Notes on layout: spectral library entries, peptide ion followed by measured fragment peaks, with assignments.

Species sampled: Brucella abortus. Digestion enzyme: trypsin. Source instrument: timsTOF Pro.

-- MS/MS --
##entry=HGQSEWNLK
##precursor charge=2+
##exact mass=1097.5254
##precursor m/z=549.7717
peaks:
- 323.136 (0.015)
- 323.145 (0.014) <b3>
- 374.242 (0.013) <y3>
- 392.176 (0.011)
- 410.186 (0.011) <b4>
- 521.215 (0.017) <b5-H2O>
- 539.222 (0.085) <b5>
- 560.323 (0.018) <y4>
- 707.288 (0.011) <b6-H2O>
- 711.296 (0.010)
- 725.304 (0.052) <b6>
- 776.393 (0.017) <y6>
- 777.393 (0.018)
- 794.319 (0.013)
- 815.367 (0.017)
- 839.344 (0.066) <b7>
- 887.438 (0.016) <y7-NH3>
- 900.406 (0.013)
- 904.446 (0.037) <y7>
- 906.457 (0.014)
- 952.432 (0.028) <b8>
- 952.438 (0.026)
- 961.472 (0.105) <y8>
- 968.427 (0.035)
- 1080.515 (0.059)
- 1098.535 (1.000) <precursor>
Estimated confidence: 0.99

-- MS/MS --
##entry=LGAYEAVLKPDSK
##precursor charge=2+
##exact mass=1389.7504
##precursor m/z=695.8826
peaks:
- 234.149 (0.171) <y2>
- 242.148 (0.069) <b3>
- 282.146 (0.050)
- 293.111 (0.029)
- 310.144 (0.032)
- 317.149 (0.033)
- 325.186 (0.034)
- 360.193 (0.023)
- 364.144 (0.029)
- 371.194 (0.060)
- 377.220 (0.059)
- 385.250 (0.027)
- 393.182 (0.040)
- 421.170 (0.046) <internal GAYE>
- 429.208 (0.027)
- 432.205 (0.032)
- 442.234 (0.032)
- 446.222 (0.409) <y4>
- 448.238 (0.049)
- 463.215 (0.058)
- 463.233 (0.047)
- 472.276 (0.033)
- 477.234 (0.031)
- 492.216 (0.122)
- 494.286 (0.023)
- 506.258 (0.054) <a5>
- 518.293 (0.040)
- 532.291 (0.042)
- 534.256 (0.049) <b5>
- 558.809 (0.042)
- 560.258 (0.024)
- 562.239 (0.026)
- 574.318 (0.281) <y5>
- 575.815 (0.027)
- 576.822 (0.035)
- 587.279 (0.049) <b6-H2O>
- 597.825 (0.024)
- 605.293 (0.088) <b6>
- 624.360 (0.026)
- 630.842 (0.045)
- 633.315 (0.026)
- 639.341 (0.120) <y12++>
- 669.391 (0.037) <y6-H2O>
- 669.443 (0.025)
- 676.366 (0.058) <a7>
- 678.871 (0.037)
- 687.380 (0.050) <precursor-NH3++>
- 687.401 (0.170) <y6>
- 692.375 (0.029)
- 704.361 (0.130) <b7>
- 704.386 (0.057)
- 718.370 (0.033)
- 778.448 (0.030)
- 786.475 (0.268) <y7>
- 812.389 (0.026)
- 818.443 (0.024)
- 857.502 (0.265) <y8>
- 945.555 (0.038) <b9>
- 986.554 (0.122) <y9>
- 986.577 (0.031)
- 1150.610 (0.096)
- 1158.641 (0.025)
- 1220.657 (0.256) <y11>
- 1390.759 (1.000) <precursor>
Estimated confidence: 0.99

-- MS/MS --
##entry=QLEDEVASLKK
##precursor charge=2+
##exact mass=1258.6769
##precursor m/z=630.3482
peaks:
- 215.163 (0.027)
- 242.184 (0.050)
- 298.134 (0.030)
- 310.172 (0.029)
- 326.140 (0.025)
- 353.177 (0.136)
- 353.186 (0.107) <b3-H2O>
- 389.298 (0.035)
- 435.751 (0.059)
- 459.184 (0.027)
- 468.210 (0.086) <b4-H2O>
- 469.191 (0.036) <b4-NH3>
- 472.328 (0.035)
- 477.317 (0.040)
- 484.199 (0.040)
- 501.285 (0.046)
- 502.211 (0.047)
- 521.275 (0.052)
- 546.254 (0.043)
- 546.356 (0.058) <y5>
- 548.365 (0.040)
- 550.737 (0.057)
- 550.774 (0.040)
- 557.301 (0.052) <b10++>
- 570.246 (0.033)
- 585.323 (0.040)
- 594.268 (0.027)
- 598.298 (0.141)
- 600.341 (0.031)
- 600.822 (0.044)
- 603.340 (0.040)
- 603.822 (0.037)
- 613.330 (0.033)
- 614.331 (0.096)
- 621.341 (0.462) <precursor-H2O++>
- 633.283 (0.039)
- 645.435 (0.046) <y6>
- 646.421 (0.042)
- 651.306 (0.030)
- 669.873 (0.029)
- 678.330 (0.033)
- 697.301 (0.075) <b6-NH3>
- 714.339 (0.028) <b6>
- 725.411 (0.036)
- 726.333 (0.034)
- 726.465 (0.028)
- 774.470 (0.141) <y7>
- 809.417 (0.037)
- 814.439 (0.026)
- 854.392 (0.030) <b8-H2O>
- 855.374 (0.033) <b8-NH3>
- 858.355 (0.032)
- 872.413 (0.045) <b8>
- 889.505 (0.283) <y8>
- 908.499 (0.036)
- 917.552 (0.030)
- 949.468 (0.035)
- 967.461 (0.071) <b9-H2O>
- 1000.525 (0.048) <y9-H2O>
- 1018.542 (0.329) <y9>
- 1021.562 (0.043)
- 1029.516 (0.030)
- 1242.670 (1.000)
- 1260.676 (0.351)
Estimated confidence: 0.99